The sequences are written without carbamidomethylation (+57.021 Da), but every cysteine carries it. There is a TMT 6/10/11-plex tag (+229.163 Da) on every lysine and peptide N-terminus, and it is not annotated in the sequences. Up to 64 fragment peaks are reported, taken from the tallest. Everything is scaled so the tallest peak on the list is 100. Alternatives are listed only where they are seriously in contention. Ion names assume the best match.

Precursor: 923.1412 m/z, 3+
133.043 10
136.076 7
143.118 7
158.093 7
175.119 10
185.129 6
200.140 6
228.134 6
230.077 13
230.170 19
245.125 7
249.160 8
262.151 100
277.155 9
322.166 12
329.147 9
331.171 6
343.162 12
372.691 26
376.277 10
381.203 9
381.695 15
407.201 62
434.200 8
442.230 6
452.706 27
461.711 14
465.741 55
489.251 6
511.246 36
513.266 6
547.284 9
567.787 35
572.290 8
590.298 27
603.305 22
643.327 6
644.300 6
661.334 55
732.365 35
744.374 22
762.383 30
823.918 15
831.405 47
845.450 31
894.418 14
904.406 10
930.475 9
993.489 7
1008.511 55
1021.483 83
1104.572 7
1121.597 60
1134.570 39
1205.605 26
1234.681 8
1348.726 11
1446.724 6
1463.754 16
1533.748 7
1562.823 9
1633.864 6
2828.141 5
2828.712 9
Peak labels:
175.119	y1
262.151	y2
434.200	y4
547.284	y5
331.171	y6^2
732.365	y7
845.450	y8
1008.511	y9
1121.597	y10
1234.681	y11
1348.726	y12
1463.754	y13
1562.823	y14
1633.864	y15
489.251	b3
590.298	b4
661.334	b5
762.383	b6
1021.483	b8
1134.570	b9
1205.605	b10
1533.748	b13
158.093	y1-17
245.125	y2-17
644.300	y6-17
1104.572	y10-17
1446.724	y13-17
572.290	b4-18
643.327	b5-18
744.374	b6-18
904.406	b7-18
993.489	a8
185.129	internal-LA
200.140	internal-NI-28
228.134	internal-NI
230.077	internal-DN
249.160	internal-LY-28
277.155	internal-LY
329.147	internal-VDN
343.162	internal-DNI
442.230	internal-VDNI
133.043	immonium C(cam)
136.076	immonium Y
230.170	whole tag
Best hit: DGSTATCVLAVDNILYIANLGDSR
Match confidence: almost certain
Modifications: only the fixed ones | Molecular formula: C115[13C]4H196N31[15N]O41S | Mass error: -1.6 ppm | Bond coverage: 19 of 23 | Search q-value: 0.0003 | From protein: Integrin-linked kinase-associated serine/threonine phosphatase 2C (ILKAP, Q9H0C8) | Species: Homo sapiens | Neutral mass: 2766.402 Da | Residues the ladder does not order: D1-S3, C7-V8, G21-D22

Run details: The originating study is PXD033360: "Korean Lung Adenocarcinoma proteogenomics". Organism(s): Homo sapiens. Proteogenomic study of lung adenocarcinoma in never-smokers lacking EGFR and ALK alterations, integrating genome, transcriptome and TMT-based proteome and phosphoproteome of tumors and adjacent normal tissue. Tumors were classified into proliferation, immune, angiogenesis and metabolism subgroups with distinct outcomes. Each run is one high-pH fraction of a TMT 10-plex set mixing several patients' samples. Sample details: material: lung tissue; clinical group: never-smoker lung adenocarcinoma without EGFR or ALK alteration; extract: tryptic peptides, high-pH reversed-phase fraction, global proteome; fraction: 22. Protease for the digest: trypsin. Instrument: Q Exactive, HCD.